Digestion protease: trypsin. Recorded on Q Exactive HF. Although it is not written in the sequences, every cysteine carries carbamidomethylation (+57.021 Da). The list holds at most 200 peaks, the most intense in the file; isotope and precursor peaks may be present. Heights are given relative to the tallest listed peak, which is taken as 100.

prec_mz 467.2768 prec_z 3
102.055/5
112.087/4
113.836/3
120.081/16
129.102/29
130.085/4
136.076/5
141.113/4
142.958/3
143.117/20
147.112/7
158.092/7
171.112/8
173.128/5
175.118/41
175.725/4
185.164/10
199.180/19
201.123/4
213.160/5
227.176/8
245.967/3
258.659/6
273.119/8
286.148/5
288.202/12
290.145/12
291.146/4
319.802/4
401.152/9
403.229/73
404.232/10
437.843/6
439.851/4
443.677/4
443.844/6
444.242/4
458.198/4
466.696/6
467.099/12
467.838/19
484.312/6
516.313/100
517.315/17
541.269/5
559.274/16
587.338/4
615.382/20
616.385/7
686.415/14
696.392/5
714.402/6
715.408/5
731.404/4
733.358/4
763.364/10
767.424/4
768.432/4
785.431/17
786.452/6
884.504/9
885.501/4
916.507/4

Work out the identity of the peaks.
imm. E 102.055 | imm. R-NH3 112.087 | internal-AV-CO 143.117 | y1-NH3 158.092 | internal-AV 171.112 | y1 175.118 | internal-VI-CO 185.164 | a2 199.180 | internal-VI 213.160 | b2 227.176 | y4^2 258.659 | y2-NH3 273.119 | y2 290.145 | y2 M+1 291.146 | y3 403.229 | y3 M+1 404.232 | b4 484.312 | y4 516.313 | y4 M+1 517.315 | y5 615.382 | y5 M+1 616.385 | y6 686.415 | b6-H2O 696.392 | b6 714.402 | b6 M+1 715.408 | b7-H2O 767.424 | b7-H2O M+1 768.432 | b7 785.431 | b8 884.504 | b8 M+1 885.501 | y8 916.507

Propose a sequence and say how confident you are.
LLKETEAVILDR
P(correct): 0.99
Other possibilities: nothing close

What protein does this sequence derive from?
Putative competence-damage inducible protein (cinA, A0ABM5LWH1), residues 239 to 250.